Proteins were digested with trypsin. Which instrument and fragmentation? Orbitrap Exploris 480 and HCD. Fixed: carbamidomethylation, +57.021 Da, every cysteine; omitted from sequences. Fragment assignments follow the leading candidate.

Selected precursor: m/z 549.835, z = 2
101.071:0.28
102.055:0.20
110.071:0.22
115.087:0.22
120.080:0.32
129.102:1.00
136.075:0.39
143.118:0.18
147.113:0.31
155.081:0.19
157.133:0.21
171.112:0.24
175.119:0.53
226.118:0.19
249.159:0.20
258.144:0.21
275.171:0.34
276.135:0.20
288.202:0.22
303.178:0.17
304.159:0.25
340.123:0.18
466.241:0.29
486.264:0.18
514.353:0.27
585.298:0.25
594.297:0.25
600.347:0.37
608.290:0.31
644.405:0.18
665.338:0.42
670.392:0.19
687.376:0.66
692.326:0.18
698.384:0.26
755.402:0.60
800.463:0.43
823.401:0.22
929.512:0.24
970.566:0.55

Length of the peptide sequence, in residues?
10 residues.

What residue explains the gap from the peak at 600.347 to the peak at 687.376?
Observed difference: 87.029. Matching residue: serine (S). Residue mass: 87.032.

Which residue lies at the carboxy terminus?
Residue: arginine (R).

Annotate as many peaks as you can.
687.376 [y6], 970.566 [y9], 175.119 [y1], 800.463 [y7], 600.347 [y5], 288.202 [y2], 486.264 [y4-NH3]

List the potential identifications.
KGLLSPTNIR
Reliability: 0.99

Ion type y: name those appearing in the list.
y1, y2, y5, y6, y7 and y9.

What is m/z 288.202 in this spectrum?
m/z 288.202 = y2; the last 2 residues (IR), charge 1+.

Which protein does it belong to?
Transmembrane component of ABC transporter (RL0187, Q1MMX6, Rhizobium johnstonii), residues 18 to 27; the same sequence is also encoded elsewhere (other genes: 15).